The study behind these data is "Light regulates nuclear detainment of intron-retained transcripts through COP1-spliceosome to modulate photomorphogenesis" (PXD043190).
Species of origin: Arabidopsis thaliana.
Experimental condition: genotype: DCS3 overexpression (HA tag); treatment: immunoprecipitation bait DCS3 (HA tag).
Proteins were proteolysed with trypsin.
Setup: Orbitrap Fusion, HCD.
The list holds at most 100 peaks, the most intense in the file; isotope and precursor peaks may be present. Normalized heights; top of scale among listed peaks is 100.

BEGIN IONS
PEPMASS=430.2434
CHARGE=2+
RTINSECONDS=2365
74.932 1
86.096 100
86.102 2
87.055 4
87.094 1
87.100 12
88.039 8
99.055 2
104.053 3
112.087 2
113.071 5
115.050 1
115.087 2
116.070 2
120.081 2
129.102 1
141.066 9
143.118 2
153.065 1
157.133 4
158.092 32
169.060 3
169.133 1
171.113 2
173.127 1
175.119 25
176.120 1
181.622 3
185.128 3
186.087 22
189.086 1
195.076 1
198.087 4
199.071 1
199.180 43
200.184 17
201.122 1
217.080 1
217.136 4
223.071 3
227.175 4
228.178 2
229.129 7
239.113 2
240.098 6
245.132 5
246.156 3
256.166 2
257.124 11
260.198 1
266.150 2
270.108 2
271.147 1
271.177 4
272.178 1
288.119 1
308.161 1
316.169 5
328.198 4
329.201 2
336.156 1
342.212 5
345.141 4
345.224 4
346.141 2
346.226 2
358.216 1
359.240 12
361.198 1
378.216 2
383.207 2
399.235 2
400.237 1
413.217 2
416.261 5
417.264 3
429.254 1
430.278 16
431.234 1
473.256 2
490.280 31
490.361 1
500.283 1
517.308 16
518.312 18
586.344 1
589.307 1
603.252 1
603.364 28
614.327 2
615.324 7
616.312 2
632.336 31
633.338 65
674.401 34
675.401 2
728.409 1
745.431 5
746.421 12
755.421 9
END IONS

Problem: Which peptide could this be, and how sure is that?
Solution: NAAIMLAR, 99%

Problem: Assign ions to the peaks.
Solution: 86.096 (immonium L/I) | 674.401 (y6) | 158.092 (a2) | 490.280 (y4) | 603.364 (y5) | 175.119 (y1) | 186.087 (b2) | 359.240 (y3) | 257.124 (b3) | 229.129 (a3) | 240.098 (b3-17) | 745.431 (y7) | 342.212 (y3-17) | 316.169 (int AIM) | 245.132 (int IM) | 87.055 (a1) | 217.136 (int IM-28) | 157.133 (int AI-28) | 185.128 (int AI) | 246.156 (y2) | 169.060 (b2-17) | 104.053 (immonium M) | 473.256 (y4-17) | 239.113 (b3-18) | 112.087 (immonium R-17) | 614.327 (b6) | 256.166 (int AAI) | 675.401 (y6 13C) | 176.120 (y1 13C) | 429.254 (int AIML) | 358.216 (int IML) | 728.409 (y7-17)
Likely also present: LIDTAGIR, charge 2, m/z 429.76; its peaks: 227.175 (b2) | 345.224 (y3) | 416.261 (y4) | 517.308 (y5) | 632.336 (y6)